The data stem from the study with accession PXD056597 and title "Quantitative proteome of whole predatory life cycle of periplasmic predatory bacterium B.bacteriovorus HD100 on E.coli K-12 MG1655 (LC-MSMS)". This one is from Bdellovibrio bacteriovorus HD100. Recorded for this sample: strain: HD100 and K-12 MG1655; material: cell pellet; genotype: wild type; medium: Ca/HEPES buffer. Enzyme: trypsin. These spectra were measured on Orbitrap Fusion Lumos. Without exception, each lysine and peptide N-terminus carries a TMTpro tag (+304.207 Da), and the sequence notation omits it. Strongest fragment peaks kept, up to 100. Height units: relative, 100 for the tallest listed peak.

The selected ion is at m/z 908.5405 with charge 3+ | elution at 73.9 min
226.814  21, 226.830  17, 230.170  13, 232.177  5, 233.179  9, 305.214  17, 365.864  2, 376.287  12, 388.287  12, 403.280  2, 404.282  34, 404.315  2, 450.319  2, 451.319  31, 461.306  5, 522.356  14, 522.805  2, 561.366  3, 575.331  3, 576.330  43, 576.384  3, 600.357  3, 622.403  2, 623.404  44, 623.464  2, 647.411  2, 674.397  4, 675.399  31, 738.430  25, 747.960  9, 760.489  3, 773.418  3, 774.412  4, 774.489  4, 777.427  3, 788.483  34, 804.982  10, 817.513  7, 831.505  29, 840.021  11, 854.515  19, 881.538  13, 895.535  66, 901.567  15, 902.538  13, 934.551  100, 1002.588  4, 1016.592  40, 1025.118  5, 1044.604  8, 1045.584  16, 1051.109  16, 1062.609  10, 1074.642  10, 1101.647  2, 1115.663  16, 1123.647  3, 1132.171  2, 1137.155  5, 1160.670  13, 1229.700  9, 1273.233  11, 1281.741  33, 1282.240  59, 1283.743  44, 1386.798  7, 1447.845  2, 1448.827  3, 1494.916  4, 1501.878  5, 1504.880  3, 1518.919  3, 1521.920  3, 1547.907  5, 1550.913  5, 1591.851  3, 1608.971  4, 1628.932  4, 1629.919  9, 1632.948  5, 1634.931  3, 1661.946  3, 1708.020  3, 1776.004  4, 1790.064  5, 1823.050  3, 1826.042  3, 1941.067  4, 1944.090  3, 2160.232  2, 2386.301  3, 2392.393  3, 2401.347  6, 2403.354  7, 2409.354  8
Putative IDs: {"VGDVILDVNKQPVDTAK": 0.99}
Modified residues: only the fixed ones; Calculated monoisotopic mass: 2722.6051 Da; Precursor error: -2.0 ppm; Explained intensity: 64%; Source protein: Probable periplasmic serine endoprotease DegP-like (algY, Q6MJH7); Taxon: Bdellovibrio bacteriovorus; Neutral mass: 2722.600 Da; Residues the ladder does not order: P12-V13
Peak labels: intact tag at 305.214; a1 at 376.287; b1 at 404.282; y1 at 451.319; b2 at 461.306; y2 at 522.356; y7-H2O²⁺ at 522.805; int KQ at 561.366; b3 at 576.330; y3 at 623.404; b4 at 675.399; y4 at 738.430; y8²⁺ at 747.960; a5 at 760.489; b5 at 788.483; y9²⁺ at 804.982; b10²⁺ at 831.505; y10²⁺ at 854.515; b11²⁺ at 895.535; b6 at 901.567; precursor-H2O³⁺ at 902.538; y6 at 934.551; b7 at 1016.592; y13²⁺ at 1025.118; y7-H2O at 1044.604; y7-NH3 at 1045.584; b14²⁺ at 1051.109; y7 at 1062.609; y14²⁺ at 1074.642; b8 at 1115.663; y15-NH3²⁺ at 1123.647; b16²⁺ at 1137.155; y16²⁺ at 1160.670; b9 at 1229.700; y8 at 1494.916; y10 at 1708.020; b11 at 1790.064; y11 at 1823.050